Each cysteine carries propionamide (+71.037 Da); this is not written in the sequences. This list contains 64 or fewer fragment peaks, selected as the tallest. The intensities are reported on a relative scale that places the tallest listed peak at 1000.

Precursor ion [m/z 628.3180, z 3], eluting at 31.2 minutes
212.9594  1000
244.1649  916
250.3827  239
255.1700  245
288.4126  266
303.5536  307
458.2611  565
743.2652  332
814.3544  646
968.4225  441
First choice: KPQEEDSPGPSTSSVIPK
Certainty: uncertain, 60%
Also possible: anything else (uncertain, 40%)
Identified fragments: 244.1649 (y_2); 458.2611 (y_9++); 814.3544 (b_7); 968.4225 (b_9)

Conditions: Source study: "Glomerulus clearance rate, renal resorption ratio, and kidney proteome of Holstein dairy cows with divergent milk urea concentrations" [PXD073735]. The sample was sourced from Bos taurus. Sample conditions: strain: German Holstein; material: kidney cortex and medulla; medium: total mixed ration, 15% crude protein. Digested with trypsin. Data were collected on Q Exactive HF.